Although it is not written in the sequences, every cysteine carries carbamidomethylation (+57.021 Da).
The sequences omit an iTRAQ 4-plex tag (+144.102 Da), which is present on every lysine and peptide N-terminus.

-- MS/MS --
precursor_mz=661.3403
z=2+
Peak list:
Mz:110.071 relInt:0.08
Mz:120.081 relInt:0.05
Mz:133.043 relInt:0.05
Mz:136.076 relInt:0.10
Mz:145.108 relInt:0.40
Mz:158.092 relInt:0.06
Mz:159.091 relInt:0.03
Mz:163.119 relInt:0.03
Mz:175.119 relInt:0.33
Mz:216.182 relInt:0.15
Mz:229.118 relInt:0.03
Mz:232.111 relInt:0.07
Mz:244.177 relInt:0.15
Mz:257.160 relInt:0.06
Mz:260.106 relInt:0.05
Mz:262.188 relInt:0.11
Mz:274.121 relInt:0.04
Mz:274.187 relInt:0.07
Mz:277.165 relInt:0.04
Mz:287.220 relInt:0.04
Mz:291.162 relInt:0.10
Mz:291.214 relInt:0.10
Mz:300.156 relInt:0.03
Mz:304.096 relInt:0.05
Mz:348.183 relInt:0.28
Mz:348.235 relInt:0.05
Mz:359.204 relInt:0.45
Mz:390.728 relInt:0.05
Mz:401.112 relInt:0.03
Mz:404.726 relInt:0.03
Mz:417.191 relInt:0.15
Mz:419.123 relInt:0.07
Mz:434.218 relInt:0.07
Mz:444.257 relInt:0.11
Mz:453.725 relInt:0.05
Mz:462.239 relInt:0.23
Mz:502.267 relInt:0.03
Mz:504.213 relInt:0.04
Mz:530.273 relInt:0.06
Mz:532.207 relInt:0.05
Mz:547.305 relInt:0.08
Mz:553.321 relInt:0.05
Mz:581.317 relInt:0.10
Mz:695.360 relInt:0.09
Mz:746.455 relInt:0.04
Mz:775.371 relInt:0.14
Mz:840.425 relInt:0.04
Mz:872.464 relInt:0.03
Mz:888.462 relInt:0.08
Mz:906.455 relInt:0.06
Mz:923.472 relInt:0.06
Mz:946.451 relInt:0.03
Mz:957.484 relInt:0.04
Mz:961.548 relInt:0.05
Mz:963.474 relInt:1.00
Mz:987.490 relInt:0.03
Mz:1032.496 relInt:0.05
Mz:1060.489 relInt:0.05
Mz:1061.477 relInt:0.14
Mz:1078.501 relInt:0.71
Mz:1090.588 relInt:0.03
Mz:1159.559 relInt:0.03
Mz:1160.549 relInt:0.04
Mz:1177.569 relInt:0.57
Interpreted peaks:
175.119: y1
274.187: y2
434.218: y3
547.305: y4
906.455: y7
453.725: y7++
963.474: y8
1078.501: y9
244.177: b1
359.204: b2
775.371: b6
888.462: b7
158.092: y1-NH3
257.160: y2-NH3
417.191: y3-NH3
530.273: y4-NH3
946.451: y8-NH3
1060.489: y9-H2O
1061.477: y9-NH3
216.182: a1
229.118: int(DI)
232.111: int(CV-CO)
260.106: int(CV)
274.121: int(LC)
304.096: int(DGM)
419.123: int(DGMD)
133.043: imm. C(cam)
145.108: whole tag
Peptide matches:
1. VDGMDILCVR | high
Error: +0.7 ppm; Intensity explained: 62%; Backbone bonds with an ion: 7 of 9; Protein: Pyruvate dehydrogenase E1 component subunit alpha, somatic form, mitochondrial (Pdha1, P35486); Protein positions: 254-263; Taxon: Mus musculus; Observed mass: 1320.666 Da

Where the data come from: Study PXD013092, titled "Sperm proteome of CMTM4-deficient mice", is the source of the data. Organism: Mus musculus. The sample was digested using trypsin. Which instrument? Q Exactive.